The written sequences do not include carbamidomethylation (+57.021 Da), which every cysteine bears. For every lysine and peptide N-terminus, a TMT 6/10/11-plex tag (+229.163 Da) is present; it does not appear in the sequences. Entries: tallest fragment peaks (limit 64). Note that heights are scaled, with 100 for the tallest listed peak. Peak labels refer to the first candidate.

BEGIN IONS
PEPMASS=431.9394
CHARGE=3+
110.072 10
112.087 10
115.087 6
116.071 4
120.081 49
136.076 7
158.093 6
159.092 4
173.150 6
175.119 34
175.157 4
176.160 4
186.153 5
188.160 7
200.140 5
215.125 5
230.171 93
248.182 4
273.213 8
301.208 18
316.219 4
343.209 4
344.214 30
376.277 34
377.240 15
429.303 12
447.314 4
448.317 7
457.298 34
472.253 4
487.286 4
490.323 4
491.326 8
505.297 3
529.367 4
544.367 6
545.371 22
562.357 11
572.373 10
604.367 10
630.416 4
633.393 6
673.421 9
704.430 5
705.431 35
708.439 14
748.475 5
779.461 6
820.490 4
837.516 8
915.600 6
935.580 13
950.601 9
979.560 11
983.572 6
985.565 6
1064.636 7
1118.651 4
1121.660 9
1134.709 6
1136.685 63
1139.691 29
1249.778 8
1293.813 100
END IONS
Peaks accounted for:
175.119: y1
837.516: y5
950.601: y6
344.214: b1
457.298: b2
604.367: b3
158.093: y1-NH3
572.373: y3-NH3
673.421: y4-NH3
820.490: y5-NH3
316.219: a1
429.303: a2
1293.813: p
112.087: imm R-NH3
120.081: imm F
230.171: intact tag
Interpretation: NIFTGKR
Posterior probability: 0.95
Modifications: only the fixed ones
Chemical formula: C53[13C]8H102N14[15N]2O14
Calculated mass: 1292.7971 Da
Bond coverage: 4 of 6
Protein match: Small ribosomal subunit protein mS31 (MRPS31, Q92665)
Taxon: Homo sapiens
Order not fixed by the main ion series: T4-K6

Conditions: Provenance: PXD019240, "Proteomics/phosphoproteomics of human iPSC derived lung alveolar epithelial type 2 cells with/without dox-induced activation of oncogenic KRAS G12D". Source species: Homo sapiens. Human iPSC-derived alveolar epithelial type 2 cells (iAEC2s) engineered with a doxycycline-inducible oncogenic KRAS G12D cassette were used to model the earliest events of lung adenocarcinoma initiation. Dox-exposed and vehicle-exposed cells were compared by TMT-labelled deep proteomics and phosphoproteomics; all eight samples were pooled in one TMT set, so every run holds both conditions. The enzyme used for digestion was trypsin. Acquisition was done on Q Exactive HF-X. The software merged each recognised isotope cluster into one peak at charge 1.